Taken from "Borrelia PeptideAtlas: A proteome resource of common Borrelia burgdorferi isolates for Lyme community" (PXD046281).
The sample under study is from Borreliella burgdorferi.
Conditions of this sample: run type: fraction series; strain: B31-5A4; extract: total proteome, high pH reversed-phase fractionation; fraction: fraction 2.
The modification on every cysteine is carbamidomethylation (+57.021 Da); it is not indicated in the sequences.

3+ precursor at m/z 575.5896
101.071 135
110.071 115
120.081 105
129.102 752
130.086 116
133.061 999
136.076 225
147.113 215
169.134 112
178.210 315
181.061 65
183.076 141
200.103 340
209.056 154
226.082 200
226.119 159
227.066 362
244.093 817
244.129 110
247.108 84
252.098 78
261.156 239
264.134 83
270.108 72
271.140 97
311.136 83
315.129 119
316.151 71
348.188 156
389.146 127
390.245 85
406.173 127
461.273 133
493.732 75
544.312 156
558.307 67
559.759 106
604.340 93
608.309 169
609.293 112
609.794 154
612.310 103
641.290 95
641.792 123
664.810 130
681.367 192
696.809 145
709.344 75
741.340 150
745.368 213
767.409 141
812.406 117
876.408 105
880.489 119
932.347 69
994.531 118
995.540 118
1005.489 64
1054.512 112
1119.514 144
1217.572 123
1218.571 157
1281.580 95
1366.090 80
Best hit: DQAQYNQMHM(ox)LSNK isolated at M+1 (very likely, 90%)
PTMs: oxidation on M10 | Molecular formula: C70H110N22O25S2 | Theoretical neutral mass: 1722.7454 Da | Matched intensity: 57% | Bonds covered: 11 of 13 | Order not fixed by the main ion series: D1-Q2, N6-Q7
Explained peaks:
101.071	immonium Q
110.071	immonium H
129.102	y1-H2O
130.086	y1-NH3
136.076	immonium Y
147.113	y1
226.082	b2-H2O
227.066	b2-NH3
244.093	b2
244.129	y2-NH3
261.156	y2
315.129	b3
348.188	y3
406.173	internal QYN
461.273	y4
493.732	y8-H2O²⁺
544.312	y5-CH4SO
559.759	y9²⁺
608.309	y5
609.293	y10-CH4SO²⁺
609.794	y10-CH4SO²⁺ 13C
641.290	y10²⁺
641.792	y10²⁺ 13C
681.367	y6-CH4SO
696.809	y11-NH3²⁺
745.368	y6
812.406	y7-CH4SO
876.408	y7
1054.512	y9-CH4SO
1217.572	y10-CH4SO
1218.571	y10-CH4SO 13C
1281.580	y10